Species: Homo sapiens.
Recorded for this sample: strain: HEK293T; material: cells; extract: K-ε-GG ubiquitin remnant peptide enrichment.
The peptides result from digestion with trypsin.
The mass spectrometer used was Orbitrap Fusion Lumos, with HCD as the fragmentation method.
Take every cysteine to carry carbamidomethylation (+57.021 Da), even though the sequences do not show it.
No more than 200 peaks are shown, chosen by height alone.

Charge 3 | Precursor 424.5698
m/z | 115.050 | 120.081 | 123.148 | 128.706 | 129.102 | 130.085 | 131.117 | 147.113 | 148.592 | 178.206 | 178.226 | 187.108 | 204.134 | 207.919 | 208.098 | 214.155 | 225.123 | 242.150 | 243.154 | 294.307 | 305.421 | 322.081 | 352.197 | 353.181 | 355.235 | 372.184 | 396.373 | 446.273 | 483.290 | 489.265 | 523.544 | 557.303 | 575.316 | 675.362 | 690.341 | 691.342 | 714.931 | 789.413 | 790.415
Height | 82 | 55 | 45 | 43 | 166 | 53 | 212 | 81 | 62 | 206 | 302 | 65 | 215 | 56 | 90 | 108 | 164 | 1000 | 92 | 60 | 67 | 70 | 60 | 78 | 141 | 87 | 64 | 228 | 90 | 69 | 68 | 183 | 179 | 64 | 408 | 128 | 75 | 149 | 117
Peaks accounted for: 147.113 = y1 | 204.134 = y2 | 446.273 = y3 | 575.316 = y4 | 690.341 = y5 | 789.413 = y6 | 242.150 = b2 | 355.235 = b3 | 483.290 = b4 | 129.102 = y1-H2O | 130.085 = y1-NH3 | 187.108 = y2-NH3 | 557.303 = y4-H2O | 225.123 = b2-NH3 | 214.155 = a2 | 243.154 = b2+i | 691.342 = y5+i | 790.415 = y6+i
Ranking:
* LQIQVDEK(gg)GK (prob. 0.99)
Formula: C54H94N16O19
Matched intensity: 65%
Bond coverage: 8 of 9
Source protein: Iron-sulfur cluster assembly enzyme ISCU (ISCU, Q9H1K1)
Taxon: Homo sapiens
Precursor neutral mass: 1270.688 Da
Order not fixed by the main ion series: L1-Q2